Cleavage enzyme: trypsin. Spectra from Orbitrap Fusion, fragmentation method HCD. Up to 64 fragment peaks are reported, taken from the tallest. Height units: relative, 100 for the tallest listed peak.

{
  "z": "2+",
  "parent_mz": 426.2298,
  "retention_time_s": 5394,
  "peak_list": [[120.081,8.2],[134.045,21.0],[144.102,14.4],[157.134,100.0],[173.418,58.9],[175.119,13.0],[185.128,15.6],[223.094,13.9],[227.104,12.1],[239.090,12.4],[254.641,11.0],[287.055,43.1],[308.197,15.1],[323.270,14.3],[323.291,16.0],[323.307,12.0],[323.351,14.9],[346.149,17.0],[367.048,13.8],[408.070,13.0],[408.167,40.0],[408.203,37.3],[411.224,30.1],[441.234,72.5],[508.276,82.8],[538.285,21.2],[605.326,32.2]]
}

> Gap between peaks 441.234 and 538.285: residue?
Peak-to-peak difference 97.051; matches proline (P), residue mass 97.053.

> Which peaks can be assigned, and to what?
134.05,y1
157.13,a2
185.13,b2
227.10,internal-EP
308.20,internal-PPL
411.22,b4
441.23,y4
508.28,b5
538.29,y5
605.33,b6

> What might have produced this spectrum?
AIEPPPLD (confidence 99%)

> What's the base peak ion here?
m/z 157.134 corresponds to a2, i.e. the first 2 residues (AI), charge 1+, minus CO.

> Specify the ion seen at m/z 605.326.
The annotation at m/z 605.326 is b6, which stands for the first 6 residues (AIEPPP), charge 1+.

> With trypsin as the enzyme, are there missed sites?
It has none.

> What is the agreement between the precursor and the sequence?
Calculated m/z 426.2291 implies an error of +1.7 ppm.